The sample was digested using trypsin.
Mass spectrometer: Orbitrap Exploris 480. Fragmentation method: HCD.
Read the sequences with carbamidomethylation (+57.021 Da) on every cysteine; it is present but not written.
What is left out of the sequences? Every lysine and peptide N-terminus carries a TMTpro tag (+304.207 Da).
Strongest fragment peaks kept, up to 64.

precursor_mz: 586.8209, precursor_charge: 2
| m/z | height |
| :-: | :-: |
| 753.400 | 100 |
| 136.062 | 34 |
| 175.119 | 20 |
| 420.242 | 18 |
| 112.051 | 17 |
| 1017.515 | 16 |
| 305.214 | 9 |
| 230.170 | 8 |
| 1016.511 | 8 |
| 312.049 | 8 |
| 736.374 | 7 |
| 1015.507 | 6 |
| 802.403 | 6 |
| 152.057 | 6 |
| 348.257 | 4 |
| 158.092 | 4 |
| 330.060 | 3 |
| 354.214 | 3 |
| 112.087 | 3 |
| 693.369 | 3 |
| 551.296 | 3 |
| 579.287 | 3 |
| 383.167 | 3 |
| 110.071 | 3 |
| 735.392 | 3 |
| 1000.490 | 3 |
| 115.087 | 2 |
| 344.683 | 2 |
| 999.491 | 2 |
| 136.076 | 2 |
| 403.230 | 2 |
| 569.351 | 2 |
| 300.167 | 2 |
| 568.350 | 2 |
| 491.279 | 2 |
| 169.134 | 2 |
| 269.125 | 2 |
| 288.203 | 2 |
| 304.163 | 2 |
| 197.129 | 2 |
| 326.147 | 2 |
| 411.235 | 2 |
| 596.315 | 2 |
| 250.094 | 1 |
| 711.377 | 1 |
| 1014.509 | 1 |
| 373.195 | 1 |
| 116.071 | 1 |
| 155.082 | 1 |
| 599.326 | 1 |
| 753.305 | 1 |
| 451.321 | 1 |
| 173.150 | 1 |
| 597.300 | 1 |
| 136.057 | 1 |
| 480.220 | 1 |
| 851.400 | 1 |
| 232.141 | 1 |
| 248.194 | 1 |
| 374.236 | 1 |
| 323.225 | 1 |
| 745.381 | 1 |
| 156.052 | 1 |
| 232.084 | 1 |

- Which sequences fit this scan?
  DPGGGGGPVR
P(correct): 99%
Could also be: none

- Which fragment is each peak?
  y1 at 175.119, y7 at 599.326, y7²⁺ at 300.167, y9 at 753.400, b1 at 420.242, b6 at 745.381, b7 at 802.403, y1-NH3 at 158.092, y3-NH3 at 354.214, y4-NH3 at 411.235, y9-NH3 at 736.374, int(PG) at 155.082, int(PV-CO) at 169.134, int(PV) at 197.129, int(PGGG) at 269.125, int(PGGGG) at 326.147, int(PGGGGG) at 383.167, imm(R-NH3) at 112.087, tag ion at 305.214

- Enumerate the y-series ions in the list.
  y1, y7 and y9.

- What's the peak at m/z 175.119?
  Identity of m/z 175.119: y1 - the last residue (R), charge 1+.

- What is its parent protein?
  Interferon regulatory factor 2-binding protein 1 (IRF2BP1, Q8IU81), residues 439 to 448.